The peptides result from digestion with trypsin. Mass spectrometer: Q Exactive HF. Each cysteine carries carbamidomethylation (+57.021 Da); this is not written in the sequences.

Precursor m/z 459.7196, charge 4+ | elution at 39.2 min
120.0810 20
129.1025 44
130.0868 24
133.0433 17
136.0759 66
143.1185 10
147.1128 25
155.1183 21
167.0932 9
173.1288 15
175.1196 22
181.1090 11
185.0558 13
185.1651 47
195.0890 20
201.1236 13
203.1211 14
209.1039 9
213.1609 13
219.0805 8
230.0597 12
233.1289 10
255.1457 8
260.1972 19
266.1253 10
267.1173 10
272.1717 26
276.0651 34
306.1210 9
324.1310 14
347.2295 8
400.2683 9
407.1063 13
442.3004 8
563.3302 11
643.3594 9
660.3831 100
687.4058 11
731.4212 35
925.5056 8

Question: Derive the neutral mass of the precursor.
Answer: 1834.849 Da, calculated as (m/z − 1.00728) × 4.

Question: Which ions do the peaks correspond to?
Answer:
133.0433  imm C(cam)
136.0759  imm Y
167.0932  int(GH-CO)
175.1196  y1
181.1090  int(HA-CO)
185.1651  a2
195.0890  int(GH)
209.1039  int(HA)
213.1609  b2
255.1457  y2-NH3
266.1253  int(GHA)
272.1717  y2
276.0651  int(CD)
306.1210  int(EGH-H2O)
324.1310  int(EGH)
400.2683  y3
407.1063  int(CDM)
563.3302  y4
643.3594  y5-NH3
660.3831  y5
731.4212  y6
925.5056  y8

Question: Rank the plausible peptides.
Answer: VICDMYEGHAPYKPR
Est. probability: 0.99